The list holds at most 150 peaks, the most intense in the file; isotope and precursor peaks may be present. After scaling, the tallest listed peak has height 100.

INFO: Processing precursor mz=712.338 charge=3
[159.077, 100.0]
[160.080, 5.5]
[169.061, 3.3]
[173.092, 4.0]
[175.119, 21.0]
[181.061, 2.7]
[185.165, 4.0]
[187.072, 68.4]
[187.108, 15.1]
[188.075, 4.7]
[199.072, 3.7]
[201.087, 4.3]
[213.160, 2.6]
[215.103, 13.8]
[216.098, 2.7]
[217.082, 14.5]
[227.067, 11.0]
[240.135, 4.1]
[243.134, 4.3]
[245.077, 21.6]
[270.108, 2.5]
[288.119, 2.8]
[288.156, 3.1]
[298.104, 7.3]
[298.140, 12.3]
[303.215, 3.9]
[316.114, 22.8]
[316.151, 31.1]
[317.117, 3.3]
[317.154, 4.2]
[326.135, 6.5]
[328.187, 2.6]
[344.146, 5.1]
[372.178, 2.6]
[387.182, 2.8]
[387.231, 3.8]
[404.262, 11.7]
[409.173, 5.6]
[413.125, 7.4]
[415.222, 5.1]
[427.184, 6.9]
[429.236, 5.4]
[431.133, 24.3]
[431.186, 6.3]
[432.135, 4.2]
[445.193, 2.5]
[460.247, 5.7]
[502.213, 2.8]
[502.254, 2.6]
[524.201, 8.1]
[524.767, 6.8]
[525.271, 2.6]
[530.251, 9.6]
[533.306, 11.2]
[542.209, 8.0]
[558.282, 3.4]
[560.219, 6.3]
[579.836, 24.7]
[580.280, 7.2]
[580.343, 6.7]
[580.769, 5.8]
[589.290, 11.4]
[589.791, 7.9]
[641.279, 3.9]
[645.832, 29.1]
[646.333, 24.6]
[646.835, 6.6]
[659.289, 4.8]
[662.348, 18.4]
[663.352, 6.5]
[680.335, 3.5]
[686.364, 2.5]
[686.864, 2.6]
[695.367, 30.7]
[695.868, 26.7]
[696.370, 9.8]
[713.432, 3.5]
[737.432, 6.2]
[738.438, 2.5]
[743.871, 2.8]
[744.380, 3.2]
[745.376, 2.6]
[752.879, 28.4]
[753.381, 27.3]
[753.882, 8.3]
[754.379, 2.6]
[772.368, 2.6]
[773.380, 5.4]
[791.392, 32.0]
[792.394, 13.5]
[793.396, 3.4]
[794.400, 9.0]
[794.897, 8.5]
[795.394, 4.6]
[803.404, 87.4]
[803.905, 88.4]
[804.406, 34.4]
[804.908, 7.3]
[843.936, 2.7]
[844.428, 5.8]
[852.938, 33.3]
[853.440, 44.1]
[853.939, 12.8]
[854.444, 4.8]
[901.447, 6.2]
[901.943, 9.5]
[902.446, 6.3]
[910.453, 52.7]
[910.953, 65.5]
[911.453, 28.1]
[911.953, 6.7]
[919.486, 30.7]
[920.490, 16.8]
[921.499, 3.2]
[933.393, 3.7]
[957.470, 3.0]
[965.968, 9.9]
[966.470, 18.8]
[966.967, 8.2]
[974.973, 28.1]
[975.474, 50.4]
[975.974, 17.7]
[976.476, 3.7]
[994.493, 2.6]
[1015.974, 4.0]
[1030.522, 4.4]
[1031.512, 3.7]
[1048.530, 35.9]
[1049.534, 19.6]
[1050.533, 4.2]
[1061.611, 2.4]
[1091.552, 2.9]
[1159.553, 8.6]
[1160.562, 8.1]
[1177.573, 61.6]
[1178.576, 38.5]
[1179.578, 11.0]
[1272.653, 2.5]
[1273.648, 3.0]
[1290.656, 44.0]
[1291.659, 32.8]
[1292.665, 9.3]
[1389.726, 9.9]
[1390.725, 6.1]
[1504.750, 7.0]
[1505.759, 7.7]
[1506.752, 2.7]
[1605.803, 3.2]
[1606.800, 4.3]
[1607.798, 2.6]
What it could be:
1. DAEDVTDVIEEKEEETKR (confidence 99%)
PTMs: none
Chemical formula: C87H143N23O39
Monoisotopic mass: 2133.9914 Da
Share of listed intensity explained: 90%
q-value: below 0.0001
Protein: Ribosome production factor 2 homolog (FUG_LOCUS257703, A0A2H3FTT1)
Location: 299-316
Protein's organism: Gibberella zeae
Neutral mass: 2133.992 Da
Explained peaks: a2+ (159.077), y13++ 13C (803.905), y13++ (803.404), b2+ (187.072), y15++ 13C (910.953), y9+ (1177.573), y15++ (910.453), y16++ 13C (975.474), y14++ 13C (853.440), y10+ (1290.656), y9+ 13C (1178.576), y8+ (1048.530), y13++ 13C2 (804.406), y14++ (852.938), y10+ 13C (1291.659), y6+ (791.392), DVT internal (316.151), y11++ (695.367), y7+ (919.486), y10++ (645.832), y12++ (752.879), y15++ 13C2 (911.453), y16++ (974.973), y12++ 13C (753.381), y11++ 13C (695.868), y10++ 13C (646.333), b3+ (316.114), ED internal (245.077), y1+ (175.119), y8+ 13C (1049.534), y16-H2O++ 13C (966.470), y5+ (662.348), y16++ 13C2 (975.974), y7+ 13C (920.490), DV-CO internal (187.108), TD internal (217.082), DV internal (215.103), y6+ 13C (792.394), y14++ 13C2 (853.939), DVT-H2O internal (298.140), y3+ (404.262), y9++ (589.290), y4+ (533.306), y9+ 13C2 (1179.578), ED-H2O internal (227.067), y16-H2O++ (965.968), y11+ (1389.726), y11++ 13C2 (696.370), y15-NH3++ (901.943), y10+ 13C2 (1292.665), y13-H2O++ (794.400), y9-H2O+ (1159.553), y13-H2O++ 13C (794.897), y12++ 13C2 (753.882), y16-H2O++ 13C2 (966.967), y9-H2O+ 13C (1160.562), y9++ 13C (589.791), y12+ 13C (1505.759), y13++ 13C3 (804.908), b3-H2O+ (298.104), y9-H2O++ (580.280), y12+ (1504.750), y8++ (524.767), y15++ 13C3 (911.953), y10++ 13C2 (646.835), EDV-H2O internal (326.135), y5+ 13C (663.352), y15-NH3++ 13C (902.446), y15-H2O++ (901.447), y11+ 13C (1390.725), y14-NH3++ (844.428), y7++ (460.247), a2+ 13C (160.080), y6-H2O+ (773.380), TDVI internal (429.236), EDV internal (344.146), VTDV internal (415.222), y14++ 13C3 (854.444), b2+ 13C (188.075), y13-H2O++ 13C2 (795.394), y8-H2O+ (1030.522), IE internal (243.134), y13+ 13C (1606.800), AE internal (201.087), DVT internal 13C (317.154), y8+ 13C2 (1050.533), VI-CO internal (185.165), AE-CO internal (173.092), y2+ (303.215), y16++ 13C3 (976.476), y8-NH3+ (1031.512), TD-H2O internal (199.072), y6+ 13C2 (793.396), b3+ 13C (317.117), b2-H2O+ (169.061), y13+ (1605.803), y7+ 13C2 (921.499), y10-H2O+ 13C (1273.648), y12-H2O++ (743.871), a3+ (288.119), y12+ 13C2 (1506.752), y14-H2O++ (843.936), y11-H2O++ 13C (686.864), y8++ 13C (525.271), DVI internal (328.187), y13+ 13C2 (1607.798), VI internal (213.160), y12++ 13C3 (754.379), IEE internal (372.178), y11-H2O++ (686.364), y10-H2O+ (1272.653), EDVT internal (445.193)

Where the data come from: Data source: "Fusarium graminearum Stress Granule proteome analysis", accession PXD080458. Biological source: Fusarium graminearum. Recorded for this sample: extract: stress granule-enriched fraction. Digested with trypsin. What were the spectra measured on? Q Exactive.